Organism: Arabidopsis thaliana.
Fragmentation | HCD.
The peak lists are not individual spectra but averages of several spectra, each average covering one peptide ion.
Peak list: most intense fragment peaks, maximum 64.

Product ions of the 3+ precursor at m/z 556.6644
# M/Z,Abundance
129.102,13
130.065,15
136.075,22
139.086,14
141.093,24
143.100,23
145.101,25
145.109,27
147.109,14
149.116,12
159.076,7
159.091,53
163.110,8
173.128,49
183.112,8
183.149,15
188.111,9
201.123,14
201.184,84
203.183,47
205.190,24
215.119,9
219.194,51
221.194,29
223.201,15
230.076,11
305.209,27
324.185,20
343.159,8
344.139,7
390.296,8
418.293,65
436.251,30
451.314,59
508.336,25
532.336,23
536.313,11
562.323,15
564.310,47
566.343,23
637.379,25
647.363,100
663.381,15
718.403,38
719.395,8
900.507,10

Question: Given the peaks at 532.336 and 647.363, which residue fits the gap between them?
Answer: The spacing of 115.027 matches aspartate (D), whose residue mass is 115.027.

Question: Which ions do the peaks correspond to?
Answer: 647.363 (b3); 418.293 (b1); 451.314 (y1); 718.403 (b4); 305.209 (intact tag); 637.379 (y3); 532.336 (b2); 566.343 (y2); 900.507 (b6-H2O); 719.395 (b4 M+1); 390.296 (a1)

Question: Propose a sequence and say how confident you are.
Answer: (itraq8)-LNDALSIADK(itraq8), probability 0.99

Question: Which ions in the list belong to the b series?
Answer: b1, b2, b3 and b4.

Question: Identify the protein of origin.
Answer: Alanine--tRNA ligase, chloroplastic/mitochondrial (EMB86, Q9FFC7), residues 455 to 464.